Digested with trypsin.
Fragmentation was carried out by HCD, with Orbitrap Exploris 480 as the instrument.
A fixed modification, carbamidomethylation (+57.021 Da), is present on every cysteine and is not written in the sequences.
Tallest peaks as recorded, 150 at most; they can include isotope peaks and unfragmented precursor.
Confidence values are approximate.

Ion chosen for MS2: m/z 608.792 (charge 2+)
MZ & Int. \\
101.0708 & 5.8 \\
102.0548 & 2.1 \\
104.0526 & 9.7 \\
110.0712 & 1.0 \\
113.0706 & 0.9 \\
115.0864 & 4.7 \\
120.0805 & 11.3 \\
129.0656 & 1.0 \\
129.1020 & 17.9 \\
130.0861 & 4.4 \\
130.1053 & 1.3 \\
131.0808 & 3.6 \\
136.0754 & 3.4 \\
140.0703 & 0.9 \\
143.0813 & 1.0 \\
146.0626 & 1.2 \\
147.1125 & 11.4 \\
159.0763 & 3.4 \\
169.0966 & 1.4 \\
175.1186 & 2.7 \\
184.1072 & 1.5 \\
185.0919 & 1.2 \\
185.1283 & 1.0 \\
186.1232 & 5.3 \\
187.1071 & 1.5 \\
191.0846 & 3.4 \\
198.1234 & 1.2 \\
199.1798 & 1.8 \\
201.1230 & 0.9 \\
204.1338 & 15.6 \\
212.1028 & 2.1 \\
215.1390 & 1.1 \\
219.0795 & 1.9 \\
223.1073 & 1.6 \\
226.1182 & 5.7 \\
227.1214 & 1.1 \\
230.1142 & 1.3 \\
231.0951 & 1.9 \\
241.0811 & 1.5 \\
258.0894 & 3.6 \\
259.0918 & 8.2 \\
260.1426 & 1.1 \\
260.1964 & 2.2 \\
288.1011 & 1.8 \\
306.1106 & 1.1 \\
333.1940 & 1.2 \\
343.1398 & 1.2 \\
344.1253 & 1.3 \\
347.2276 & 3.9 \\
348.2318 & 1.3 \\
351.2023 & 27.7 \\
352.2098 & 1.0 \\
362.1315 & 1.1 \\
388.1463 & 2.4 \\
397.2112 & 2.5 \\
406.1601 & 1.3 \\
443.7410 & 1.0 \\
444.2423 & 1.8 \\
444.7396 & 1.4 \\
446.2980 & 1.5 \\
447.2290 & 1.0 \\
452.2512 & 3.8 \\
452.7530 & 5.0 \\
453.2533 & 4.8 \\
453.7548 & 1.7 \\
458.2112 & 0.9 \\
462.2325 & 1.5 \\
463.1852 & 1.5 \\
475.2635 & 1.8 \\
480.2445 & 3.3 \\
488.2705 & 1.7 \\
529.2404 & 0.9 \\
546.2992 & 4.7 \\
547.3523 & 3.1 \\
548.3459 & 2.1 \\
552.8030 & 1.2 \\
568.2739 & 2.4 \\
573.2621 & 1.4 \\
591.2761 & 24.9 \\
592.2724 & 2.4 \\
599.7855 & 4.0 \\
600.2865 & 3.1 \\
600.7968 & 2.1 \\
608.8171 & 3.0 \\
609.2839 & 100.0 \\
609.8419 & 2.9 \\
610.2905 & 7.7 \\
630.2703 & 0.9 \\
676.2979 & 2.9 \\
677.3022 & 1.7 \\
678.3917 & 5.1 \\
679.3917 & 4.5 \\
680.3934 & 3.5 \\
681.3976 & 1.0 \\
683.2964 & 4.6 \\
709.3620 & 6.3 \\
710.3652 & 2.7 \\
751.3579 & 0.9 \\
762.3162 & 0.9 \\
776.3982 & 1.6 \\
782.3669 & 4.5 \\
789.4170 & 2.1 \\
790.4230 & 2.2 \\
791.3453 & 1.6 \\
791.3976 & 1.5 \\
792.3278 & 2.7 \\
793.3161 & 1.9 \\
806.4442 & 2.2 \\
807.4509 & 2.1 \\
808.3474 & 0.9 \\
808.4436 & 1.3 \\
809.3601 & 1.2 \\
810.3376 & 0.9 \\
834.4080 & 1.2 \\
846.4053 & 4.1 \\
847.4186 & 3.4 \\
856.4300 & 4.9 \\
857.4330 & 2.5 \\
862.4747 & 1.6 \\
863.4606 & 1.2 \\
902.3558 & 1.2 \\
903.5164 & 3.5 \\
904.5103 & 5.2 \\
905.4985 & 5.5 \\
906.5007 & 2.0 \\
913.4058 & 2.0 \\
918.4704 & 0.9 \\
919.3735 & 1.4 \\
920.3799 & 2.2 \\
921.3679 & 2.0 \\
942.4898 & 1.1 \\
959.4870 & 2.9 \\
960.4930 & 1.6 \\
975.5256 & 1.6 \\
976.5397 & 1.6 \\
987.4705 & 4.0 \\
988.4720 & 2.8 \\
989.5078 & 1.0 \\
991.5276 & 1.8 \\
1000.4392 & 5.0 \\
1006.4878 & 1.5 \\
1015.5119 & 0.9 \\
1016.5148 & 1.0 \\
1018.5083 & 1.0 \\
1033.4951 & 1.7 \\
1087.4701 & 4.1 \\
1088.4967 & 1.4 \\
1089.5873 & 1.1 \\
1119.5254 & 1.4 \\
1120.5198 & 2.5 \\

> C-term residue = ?
Arginine, R.

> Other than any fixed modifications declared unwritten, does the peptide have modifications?
Nope.

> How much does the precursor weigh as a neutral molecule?
M = (m/z − 1.00728) × 2 = 1215.569 Da.

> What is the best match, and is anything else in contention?
QTMFYATQAR
Estimated confidence: confident, 99%
Other possibilities: none found

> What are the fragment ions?
175.1186 -> y1 +R, 475.2635 -> y4 +TQA, 546.2992 -> y5 +A, 709.3620 -> y6 +Y, 856.4300 -> y7 +F, 987.4705 -> y8 +M, 230.1142 -> b2 +QT, 212.1028 -> b2-H2O, 343.1398 -> b3-H2O, 344.1253 -> b3-NH3, 101.0708 -> a1, 599.7855 -> parent-H2O²⁺, 104.0526 -> imm M, 120.0805 -> imm F, 136.0754 -> imm Y, 600.2865 -> parent-H2O²⁺+i, 710.3652 -> y6+i, 857.4330 -> y7+i, 988.4720 -> y8+i
Likely co-fragmented peptide: MSSMVDYTER (2+), giving 219.0795 -> b2, 306.1106 -> b3, 568.2739 -> y4, 683.2964 -> y5, 782.3669 -> y6, 913.4058 -> y7, 1000.4392 -> y8, 1087.4701 -> y9